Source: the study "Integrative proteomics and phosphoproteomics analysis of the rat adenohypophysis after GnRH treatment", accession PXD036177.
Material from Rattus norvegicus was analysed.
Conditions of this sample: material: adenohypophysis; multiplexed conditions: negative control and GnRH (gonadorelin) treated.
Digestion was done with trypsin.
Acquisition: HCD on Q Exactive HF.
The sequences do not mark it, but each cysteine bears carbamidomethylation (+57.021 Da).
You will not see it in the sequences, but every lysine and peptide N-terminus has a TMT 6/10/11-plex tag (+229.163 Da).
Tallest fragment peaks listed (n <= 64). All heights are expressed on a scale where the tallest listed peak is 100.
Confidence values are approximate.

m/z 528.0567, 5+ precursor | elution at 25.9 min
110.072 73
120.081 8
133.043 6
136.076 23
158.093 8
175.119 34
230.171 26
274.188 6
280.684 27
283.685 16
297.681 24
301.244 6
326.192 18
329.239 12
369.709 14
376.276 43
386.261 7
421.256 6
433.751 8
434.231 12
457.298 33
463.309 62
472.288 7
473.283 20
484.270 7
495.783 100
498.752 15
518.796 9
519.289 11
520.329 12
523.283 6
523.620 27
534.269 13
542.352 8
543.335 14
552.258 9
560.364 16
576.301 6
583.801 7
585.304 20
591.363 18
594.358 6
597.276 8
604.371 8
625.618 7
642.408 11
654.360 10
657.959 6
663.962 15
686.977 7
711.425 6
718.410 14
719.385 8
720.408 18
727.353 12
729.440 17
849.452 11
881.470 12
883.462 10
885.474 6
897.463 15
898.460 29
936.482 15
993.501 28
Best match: LEAVSHTSDMHCGYGDSPSK - 0.99
Formula: C105[13C]8H176N28[15N]2O38S2 | Error: +2.2 ppm | Protein: Adenylyl cyclase-associated protein 1 (Cap1, Q08163) | Protein positions: 18-37 | Measured neutral mass: 2635.247 Da | Residues the ladder does not order: L1-A3, S8-D9, M10-G13, Y14-G15
Annotated peaks:
- immonium H, 110.072
- y2, 463.309
- y1, 376.276
- y3 2+, 280.684
- intact tag, 230.171
- immonium Y, 136.076
- b9 2+, 585.304
- b5, 729.440
- y3, 560.364
- b16 3+, 663.962
- b3, 543.335
- b4, 642.408
- b13 3+, 552.258
- y3-H2O, 542.352
- b6 2+, 433.751
- b15 3+, 625.618
- b7 2+, 484.270
- immonium C(cam), 133.043
- b5-H2O, 711.425
- b9-H2O 2+, 576.301